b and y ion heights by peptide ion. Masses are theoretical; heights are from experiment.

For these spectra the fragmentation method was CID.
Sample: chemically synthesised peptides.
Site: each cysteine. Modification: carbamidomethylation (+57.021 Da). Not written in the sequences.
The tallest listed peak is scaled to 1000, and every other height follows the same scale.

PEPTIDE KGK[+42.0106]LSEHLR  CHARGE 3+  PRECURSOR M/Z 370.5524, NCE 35
(754.421,70) <y6>
(685.388,40) <b6>
(641.337,100) <y5>
(556.345,30) <b5>
(554.305,70) <y4>
(491.277,1000) <y8(2+)>
(469.313,70) <b4>
(468.269,10) <b8(2+)>
(462.767,70) <y7(2+)>
(425.262,250) <y3>
(411.727,70) <b7(2+)>
(377.714,30) <y6(2+)>
(356.229,40) <b3>
(321.172,60) <y5(2+)>
(288.203,210) <y2>
(278.676,10) <b5(2+)>
(277.656,10) <y4(2+)>
(213.135,210) <y3(2+)>
(175.119,60) <y1>

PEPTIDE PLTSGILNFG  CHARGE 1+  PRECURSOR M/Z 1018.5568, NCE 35
(943.525,1000) <b9>
(921.504,10) <y9>
(808.420,150) <y8>
(796.456,510) <b8>
(707.372,110) <y7>
(682.413,490) <b7>
(620.340,90) <y6>
(569.329,450) <b6>
(563.319,30) <y5>
(456.245,80) <b5>
(450.235,40) <y4>
(399.224,30) <b4>
(337.151,20) <y3>
(312.192,30) <b3>

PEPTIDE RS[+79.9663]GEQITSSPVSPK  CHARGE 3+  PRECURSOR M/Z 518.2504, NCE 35
(939.393,10) <b8>
(915.515,20) <y9>
(852.361,50) <b7>
(802.430,350) <y8>
(751.313,250) <b6>
(703.819,70) <b13(2+)>
(701.383,660) <y7>
(655.293,130) <b12(2+)>
(638.229,280) <b5>
(615.322,130) <y12(2+)>
(614.351,290) <y6>
(611.777,110) <b11(2+)>
(527.319,290) <y5>
(510.171,100) <b4>
(470.200,180) <b8(2+)>
(458.261,70) <y9(2+)>
(430.266,20) <y4>
(426.684,1000) <b7(2+)>
(401.719,390) <y8(2+)>
(376.160,290) <b6(2+)>
(351.195,70) <y7(2+)>
(331.198,120) <y3>
(319.618,80) <b5(2+)>
(307.679,10) <y6(2+)>
(264.163,20) <y5(2+)>
(244.166,80) <y2>
(215.637,20) <y4(2+)>

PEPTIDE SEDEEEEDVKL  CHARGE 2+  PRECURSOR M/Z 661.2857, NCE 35
(1190.469,90) <b10>
(1105.490,440) <y9>
(1062.375,1000) <b9>
(990.463,70) <y8>
(963.306,180) <b8>
(861.420,180) <y7>
(848.279,140) <b7>
(732.377,180) <y6>
(719.237,90) <b6>
(617.770,100) <y10(2+)>
(603.335,160) <y5>
(595.738,240) <b10(2+)>
(590.194,140) <b5>
(553.248,40) <y9(2+)>
(495.735,20) <y8(2+)>
(474.292,140) <y4>
(461.151,100) <b4>
(359.265,160) <y3>
(332.109,60) <b3>
(260.197,390) <y2>
(217.082,80) <b2>

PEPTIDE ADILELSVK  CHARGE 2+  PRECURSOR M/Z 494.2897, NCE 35
(916.535,20) <y8>
(841.467,50) <b8>
(801.508,480) <y7>
(742.398,160) <b7>
(688.424,1000) <y6>
(655.366,230) <b6>
(575.340,850) <y5>
(542.282,170) <b5>
(458.771,20) <y8(2+)>
(446.297,270) <y4>
(413.239,320) <b4>
(401.258,420) <y7(2+)>
(333.213,320) <y3>
(300.155,360) <b3>
(246.181,150) <y2>
(187.071,120) <b2>
(147.113,30) <y1>